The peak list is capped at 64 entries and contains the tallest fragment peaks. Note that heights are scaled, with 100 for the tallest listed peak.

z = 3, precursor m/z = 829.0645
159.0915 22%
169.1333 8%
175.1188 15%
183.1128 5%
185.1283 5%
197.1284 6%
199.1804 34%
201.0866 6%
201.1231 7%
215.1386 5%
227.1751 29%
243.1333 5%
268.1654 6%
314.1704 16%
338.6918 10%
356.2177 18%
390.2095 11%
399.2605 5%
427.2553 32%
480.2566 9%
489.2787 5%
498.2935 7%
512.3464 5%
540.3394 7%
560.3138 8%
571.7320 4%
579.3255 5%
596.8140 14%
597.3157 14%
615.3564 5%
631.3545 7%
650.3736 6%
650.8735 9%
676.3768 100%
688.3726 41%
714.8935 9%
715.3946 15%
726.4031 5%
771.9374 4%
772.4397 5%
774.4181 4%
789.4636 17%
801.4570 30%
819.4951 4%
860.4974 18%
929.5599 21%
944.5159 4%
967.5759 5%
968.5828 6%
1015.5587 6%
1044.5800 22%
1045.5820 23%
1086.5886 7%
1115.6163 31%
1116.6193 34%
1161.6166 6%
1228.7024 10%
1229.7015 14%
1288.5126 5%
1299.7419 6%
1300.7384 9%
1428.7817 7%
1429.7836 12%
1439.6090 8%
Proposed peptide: ISANYEKDGQSMDWAIPVAYAR
Match probability: 90%
Modifications: none
Molecular formula: C110H165N29O35S
Monoisotopic mass: 2484.1744 Da
Matched intensity: 27%
Protein match: Uncharacterized protein (SPOA0123, Q5LLA3)
Order not fixed by the main ion series: I1-S2, A3-D13, A19-A21
Ions assigned: 159.0915 is imm. W, 175.1188 is y1+, 183.1128 is b2-H2O+, 201.1231 is b2+, 268.1654 is PVA internal, 338.6918 is y6++, 480.2566 is y4+, 579.3255 is y5+, 676.3768 is y6+, 772.4397 is y7-NH3+, 789.4636 is y7+, 860.4974 is y8+, 1439.6090 is b13+
Likely co-fragmented peptide: LIEALADKLGAAVGASR/2 at m/z 827.98, with 227.1751 is b2+, 356.2177 is b3+, 390.2095 is y4+, 427.2553 is b4+, 489.2787 is y5+, 540.3394 is b5+, 560.3138 is y6+, 631.3545 is y7+, 688.3726 is y8+, 726.4031 is b7+, 801.4570 is y9+, 967.5759 is b9+, 1044.5800 is y11+, 1115.6163 is y12+, 1228.7024 is y13+, 1299.7419 is y14+, 1428.7817 is y15+

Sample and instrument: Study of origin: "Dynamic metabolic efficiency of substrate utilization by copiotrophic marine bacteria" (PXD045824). Organisms in this study: Alteromonas macleodii and Ruegeria pomeroyi DSS-3. Sample conditions: strain: DSS-3; material: cells; medium: glucose + acetate. Protein digestion was performed with trypsin. The data come from Orbitrap Fusion.